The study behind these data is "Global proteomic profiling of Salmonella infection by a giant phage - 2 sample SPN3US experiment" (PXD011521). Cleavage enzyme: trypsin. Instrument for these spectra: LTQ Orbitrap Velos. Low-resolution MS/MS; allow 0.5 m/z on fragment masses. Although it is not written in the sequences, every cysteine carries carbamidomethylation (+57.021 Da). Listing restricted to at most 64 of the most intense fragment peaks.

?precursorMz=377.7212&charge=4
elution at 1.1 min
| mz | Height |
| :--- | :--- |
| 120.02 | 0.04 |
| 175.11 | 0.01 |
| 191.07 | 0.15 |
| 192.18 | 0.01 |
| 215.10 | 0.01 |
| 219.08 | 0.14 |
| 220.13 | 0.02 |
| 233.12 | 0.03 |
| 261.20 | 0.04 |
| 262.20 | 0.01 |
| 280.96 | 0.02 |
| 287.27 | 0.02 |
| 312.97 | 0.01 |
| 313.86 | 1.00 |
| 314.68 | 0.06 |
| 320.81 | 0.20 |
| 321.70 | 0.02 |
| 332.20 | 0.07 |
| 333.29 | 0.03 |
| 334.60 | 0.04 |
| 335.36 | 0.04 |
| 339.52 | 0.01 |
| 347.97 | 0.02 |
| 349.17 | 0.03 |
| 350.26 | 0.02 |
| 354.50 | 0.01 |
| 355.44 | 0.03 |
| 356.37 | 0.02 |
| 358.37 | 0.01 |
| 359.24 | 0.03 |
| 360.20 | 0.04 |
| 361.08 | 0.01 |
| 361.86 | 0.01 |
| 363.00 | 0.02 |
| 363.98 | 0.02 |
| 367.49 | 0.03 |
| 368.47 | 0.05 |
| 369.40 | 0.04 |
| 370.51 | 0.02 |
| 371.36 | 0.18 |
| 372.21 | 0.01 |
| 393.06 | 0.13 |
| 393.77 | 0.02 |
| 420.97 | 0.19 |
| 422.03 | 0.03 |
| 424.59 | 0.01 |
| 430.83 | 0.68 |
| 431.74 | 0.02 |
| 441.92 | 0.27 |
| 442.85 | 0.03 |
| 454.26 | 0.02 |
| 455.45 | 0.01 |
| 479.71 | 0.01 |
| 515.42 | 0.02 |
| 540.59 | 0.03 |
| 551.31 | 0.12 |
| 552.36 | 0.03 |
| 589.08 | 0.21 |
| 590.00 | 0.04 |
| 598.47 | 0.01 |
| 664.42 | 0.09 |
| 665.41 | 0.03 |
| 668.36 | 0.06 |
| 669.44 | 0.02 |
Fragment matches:
| m/z | ion |
|---|---|
| 371.36 | y3 |
| 313.86 | y5++ |
| 589.08 | y11++ |
| 430.83 | y12+++ |
| 219.08 | b2 |
| 332.20 | b3 |
| 441.92 | b9++ |
| 191.07 | a2 |
| 393.06 | y11+++ or b8++ |
| 120.02 | imm(F) |
| 372.21 | y3 isotope |
Best hit: AFLPGSLVD(-h2o)VRPVR, probability 0.55; else AFLPGS(-h2o)LVDVRPVR, probability 0.30; else another sequence or form, probability 0.15
These differ only in where the modification sits.